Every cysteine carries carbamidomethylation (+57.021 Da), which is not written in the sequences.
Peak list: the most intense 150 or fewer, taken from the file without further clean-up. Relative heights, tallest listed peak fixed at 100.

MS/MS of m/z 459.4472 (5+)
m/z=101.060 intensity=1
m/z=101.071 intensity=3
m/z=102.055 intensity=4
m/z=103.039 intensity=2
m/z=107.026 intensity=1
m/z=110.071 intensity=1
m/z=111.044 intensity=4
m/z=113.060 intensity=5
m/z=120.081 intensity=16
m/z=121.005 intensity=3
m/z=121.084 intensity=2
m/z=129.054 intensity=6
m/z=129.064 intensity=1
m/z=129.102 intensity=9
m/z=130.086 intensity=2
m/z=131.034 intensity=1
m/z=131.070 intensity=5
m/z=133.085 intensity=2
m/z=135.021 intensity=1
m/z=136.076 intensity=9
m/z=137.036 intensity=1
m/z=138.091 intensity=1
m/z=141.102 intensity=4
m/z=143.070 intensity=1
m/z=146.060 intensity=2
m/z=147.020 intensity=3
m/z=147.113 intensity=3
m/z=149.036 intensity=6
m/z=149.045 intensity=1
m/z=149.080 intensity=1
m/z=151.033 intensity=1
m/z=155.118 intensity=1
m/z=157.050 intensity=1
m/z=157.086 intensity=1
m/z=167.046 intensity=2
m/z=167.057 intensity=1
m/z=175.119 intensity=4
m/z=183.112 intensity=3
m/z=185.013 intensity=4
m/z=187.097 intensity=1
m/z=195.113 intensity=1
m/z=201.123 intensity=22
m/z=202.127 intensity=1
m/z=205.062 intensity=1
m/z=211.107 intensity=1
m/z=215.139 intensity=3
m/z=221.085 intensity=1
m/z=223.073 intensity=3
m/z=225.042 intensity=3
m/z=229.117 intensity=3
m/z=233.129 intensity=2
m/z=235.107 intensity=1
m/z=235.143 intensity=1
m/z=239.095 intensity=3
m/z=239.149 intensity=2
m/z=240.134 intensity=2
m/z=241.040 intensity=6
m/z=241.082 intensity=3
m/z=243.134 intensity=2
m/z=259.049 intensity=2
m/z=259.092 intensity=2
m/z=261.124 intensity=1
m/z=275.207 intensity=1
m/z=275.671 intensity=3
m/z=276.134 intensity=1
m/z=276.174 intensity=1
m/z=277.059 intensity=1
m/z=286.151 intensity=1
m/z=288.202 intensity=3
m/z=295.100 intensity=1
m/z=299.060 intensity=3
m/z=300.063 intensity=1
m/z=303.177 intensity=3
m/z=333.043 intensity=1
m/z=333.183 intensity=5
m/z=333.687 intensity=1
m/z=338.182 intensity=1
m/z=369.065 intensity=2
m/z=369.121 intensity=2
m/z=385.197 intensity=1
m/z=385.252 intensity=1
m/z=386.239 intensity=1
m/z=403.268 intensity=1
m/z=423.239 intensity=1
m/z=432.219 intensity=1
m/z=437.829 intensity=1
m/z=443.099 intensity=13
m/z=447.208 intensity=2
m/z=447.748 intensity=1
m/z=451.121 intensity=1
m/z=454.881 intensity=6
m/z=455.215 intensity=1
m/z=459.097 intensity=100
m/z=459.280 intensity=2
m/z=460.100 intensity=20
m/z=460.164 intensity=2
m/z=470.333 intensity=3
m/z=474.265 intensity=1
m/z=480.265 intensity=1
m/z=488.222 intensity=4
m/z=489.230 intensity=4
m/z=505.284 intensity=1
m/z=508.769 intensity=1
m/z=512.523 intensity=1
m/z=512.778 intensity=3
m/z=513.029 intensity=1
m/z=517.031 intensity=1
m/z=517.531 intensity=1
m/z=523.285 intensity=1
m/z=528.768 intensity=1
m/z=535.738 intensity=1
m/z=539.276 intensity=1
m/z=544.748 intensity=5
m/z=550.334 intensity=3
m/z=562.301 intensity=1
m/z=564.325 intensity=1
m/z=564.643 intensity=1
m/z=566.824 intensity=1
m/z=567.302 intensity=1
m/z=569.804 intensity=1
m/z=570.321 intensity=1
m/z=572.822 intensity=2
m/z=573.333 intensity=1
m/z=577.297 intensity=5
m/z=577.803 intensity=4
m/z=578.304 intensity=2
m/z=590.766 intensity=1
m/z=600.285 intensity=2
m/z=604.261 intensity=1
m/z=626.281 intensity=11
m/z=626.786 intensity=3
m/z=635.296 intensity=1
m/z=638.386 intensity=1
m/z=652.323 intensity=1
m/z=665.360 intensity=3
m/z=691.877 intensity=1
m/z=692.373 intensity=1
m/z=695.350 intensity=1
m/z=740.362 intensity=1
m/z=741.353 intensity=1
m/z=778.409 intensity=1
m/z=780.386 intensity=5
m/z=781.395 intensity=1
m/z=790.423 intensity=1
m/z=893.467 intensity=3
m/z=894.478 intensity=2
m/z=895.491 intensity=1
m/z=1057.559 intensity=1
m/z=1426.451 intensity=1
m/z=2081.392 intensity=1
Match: DLEEVKAKVQPYLDDFQKK (firm)
Molecular formula: C104H165N25O33; Precursor mass error: -0.2 ppm; Matched intensity: 27%; Bond coverage: 11 of 18; Precursor neutral mass: 2292.200 Da; Order taken from the database: D1-L2, E3-K6, A7-Q10
Peaks accounted for:
101.071	Imm-Q
102.055	Imm-E
120.081	Imm-F
121.084	Imm-F isotope
129.102	y1-H2O+
130.086	y1-NH3+
136.076	Imm-Y
147.113	y1+
201.123	a2+
202.127	a2+ isotope
211.107	b2-H2O+
229.117	b2+
275.207	y2+
275.671	y4++
276.174	y4++ isotope
333.183	y5++
333.687	y5++ isotope
385.197	y9+++
385.252	y3-H2O+
386.239	y3-NH3+
403.268	y3+
489.230	internal PYLD
505.284	b13+++
528.768	y8++
550.334	y4+
562.301	b10-NH3++
577.297	y9++
577.803	y9++ isotope
578.304	y9++ 2nd isotope
604.261	internal PYLDD
665.360	y5+
780.386	y6+
781.395	y6+ isotope
790.423	y13++
893.467	y7+
894.478	y7+ isotope

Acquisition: Organism(s): Homo sapiens. Experimental condition: material: high density lipoprotein (HDL) particles; clinical group: chronic heart failure, NYHA class IIIb; fraction: SCX salt step 500 mM; method: 2D SCX/RP LC-MS/MS, Q Exactive. Enzyme: trypsin. Ions fragmented via HCD.